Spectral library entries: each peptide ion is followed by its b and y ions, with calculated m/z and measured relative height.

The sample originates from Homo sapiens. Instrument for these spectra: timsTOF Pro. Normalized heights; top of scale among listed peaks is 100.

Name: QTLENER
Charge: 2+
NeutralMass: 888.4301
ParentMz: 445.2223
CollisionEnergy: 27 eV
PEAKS
304.162 / 45 = y2; 418.204 / 15 = y3; 547.247 / 100 = y4; 586.283 / 15 = b5; 660.331 / 53 = y5;
715.326 / 30 = b6; 761.379 / 36 = y6
//

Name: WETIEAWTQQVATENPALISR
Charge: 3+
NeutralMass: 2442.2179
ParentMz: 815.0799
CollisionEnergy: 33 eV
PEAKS
262.151 / 14 = y2; 375.235 / 56 = y3; 385.730 / 53 = y7(2+); 488.319 / 37 = y4; 530.261 / 64 = b4;
559.356 / 66 = y5; 585.828 / 46 = y11(2+); 656.409 / 69 = y6; 730.341 / 38 = b6; 770.452 / 100 = y7;
857.450 / 54 = y15(2+); 892.968 / 36 = y16(2+); 899.495 / 29 = y8; 916.420 / 30 = b7; 1000.542 / 42 = y9;
1071.579 / 26 = y10; 1145.526 / 28 = b9; 1170.648 / 53 = y11; 1273.585 / 42 = b10; 1298.706 / 20 = y12
//

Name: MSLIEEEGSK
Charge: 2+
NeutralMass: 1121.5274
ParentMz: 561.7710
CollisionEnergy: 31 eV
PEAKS
234.145 / 46 = y2; 291.166 / 33 = y3; 420.209 / 54 = y4; 445.248 / 44 = b4; 549.251 / 29 = y5;
574.291 / 41 = b5; 678.294 / 54 = y6; 791.378 / 79 = y7; 904.462 / 24 = y8; 991.494 / 100 = y9
//

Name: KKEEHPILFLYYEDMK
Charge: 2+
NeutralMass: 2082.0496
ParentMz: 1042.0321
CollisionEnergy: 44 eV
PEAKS
386.240 / 91 = b3; 515.282 / 100 = b4; 652.341 / 66 = b5; 685.286 / 87 = y5; 848.349 / 58 = y6;
862.478 / 72 = b7
//

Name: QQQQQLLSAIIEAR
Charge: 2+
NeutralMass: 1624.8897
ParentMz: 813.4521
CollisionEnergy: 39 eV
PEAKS
375.199 / 55 = y3; 488.283 / 100 = y4; 513.242 / 67 = b4; 601.367 / 50 = y5; 672.404 / 49 = y6;
867.468 / 59 = b7; 985.604 / 57 = y9; 1138.621 / 47 = b10; 1241.721 / 33 = y11
//

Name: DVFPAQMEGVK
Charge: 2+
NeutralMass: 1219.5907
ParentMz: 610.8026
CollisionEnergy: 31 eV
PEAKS
362.171 / 46 = b3; 563.286 / 100 = y5; 691.344 / 77 = y6; 762.381 / 55 = y7; 859.434 / 74 = y8;
1006.503 / 49 = y9
//

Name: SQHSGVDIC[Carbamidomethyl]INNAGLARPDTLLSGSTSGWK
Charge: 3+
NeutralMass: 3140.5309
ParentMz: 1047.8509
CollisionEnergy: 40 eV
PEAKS
353.157 / 54 = b3; 440.189 / 10 = b4; 711.306 / 71 = b7; 722.347 / 60 = y7; 809.379 / 53 = y8;
897.439 / 100 = b17(2+); 984.420 / 84 = b9; 1054.003 / 49 = b20(2+); 1159.582 / 69 = y22(2+); 1210.603 / 87 = b23(2+);
1216.124 / 73 = y23(2+); 1273.637 / 90 = y24(2+); 1351.682 / 93 = y26(2+); 1395.198 / 45 = y27(2+)
//

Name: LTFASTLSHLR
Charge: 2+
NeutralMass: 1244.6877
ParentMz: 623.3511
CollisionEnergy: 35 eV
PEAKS
288.203 / 48 = y2; 425.262 / 42 = y3; 433.245 / 47 = b4; 512.294 / 100 = y4; 621.324 / 52 = b6;
625.378 / 66 = y5; 726.426 / 62 = y6; 813.458 / 93 = y7; 884.495 / 66 = y8; 1031.563 / 79 = y9;
1132.611 / 19 = y10
//

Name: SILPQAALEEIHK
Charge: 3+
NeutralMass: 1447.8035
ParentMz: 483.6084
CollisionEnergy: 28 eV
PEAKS
284.172 / 42 = y2; 397.256 / 18 = y3; 526.298 / 51 = y4; 568.309 / 99 = y10(2+); 610.356 / 48 = b6;
624.851 / 57 = y11(2+); 655.341 / 24 = y5; 768.425 / 46 = y6; 839.462 / 100 = y7; 910.499 / 80 = y8;
1038.558 / 26 = y9
//

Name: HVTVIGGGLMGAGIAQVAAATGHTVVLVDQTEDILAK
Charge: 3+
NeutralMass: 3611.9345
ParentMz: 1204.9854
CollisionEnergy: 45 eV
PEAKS
437.251 / 100 = b4; 607.356 / 61 = b6; 664.378 / 62 = b7; 721.399 / 45 = b8; 834.483 / 60 = b9;
965.524 / 45 = b10; 1022.545 / 8 = b11; 1032.521 / 95 = y9
//